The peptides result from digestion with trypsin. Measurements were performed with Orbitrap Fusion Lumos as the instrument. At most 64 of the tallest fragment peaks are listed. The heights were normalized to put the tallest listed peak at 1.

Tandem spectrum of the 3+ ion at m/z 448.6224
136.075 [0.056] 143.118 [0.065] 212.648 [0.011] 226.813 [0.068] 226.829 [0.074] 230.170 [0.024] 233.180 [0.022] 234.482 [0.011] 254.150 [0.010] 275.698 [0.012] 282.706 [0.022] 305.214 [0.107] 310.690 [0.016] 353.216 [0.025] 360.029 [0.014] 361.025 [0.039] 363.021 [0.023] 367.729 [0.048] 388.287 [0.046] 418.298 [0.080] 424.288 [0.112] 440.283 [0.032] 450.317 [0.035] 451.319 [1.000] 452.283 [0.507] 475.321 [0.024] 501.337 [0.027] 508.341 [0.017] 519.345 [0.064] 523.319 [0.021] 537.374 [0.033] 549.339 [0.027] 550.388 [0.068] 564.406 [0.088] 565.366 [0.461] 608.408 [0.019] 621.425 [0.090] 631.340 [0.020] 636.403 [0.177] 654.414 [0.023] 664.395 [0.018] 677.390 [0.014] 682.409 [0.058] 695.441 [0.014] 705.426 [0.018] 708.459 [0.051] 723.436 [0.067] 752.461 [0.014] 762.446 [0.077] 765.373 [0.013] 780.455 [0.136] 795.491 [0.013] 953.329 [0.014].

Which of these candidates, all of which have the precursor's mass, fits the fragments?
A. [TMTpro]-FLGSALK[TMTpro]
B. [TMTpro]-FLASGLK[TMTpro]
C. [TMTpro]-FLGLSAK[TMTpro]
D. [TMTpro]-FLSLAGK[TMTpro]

Result: B, [TMTpro]-FLASGLK[TMTpro]. Matched b and y ions: 6 for A, 10 for B, 3 for C and 4 for D.

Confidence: 0.99
Marked peaks: 282.71: y2 2+; 305.21: intact tag; 424.29: a1; 451.32: y1; 452.28: b1; 537.37: a2; 564.41: y2; 565.37: b2; 608.41: a3; 621.43: y3; 636.40: b3; 695.44: a4; 705.43: b4-H2O; 708.46: y4; 723.44: b4; 752.46: a5; 762.45: b5-H2O; 780.46: b5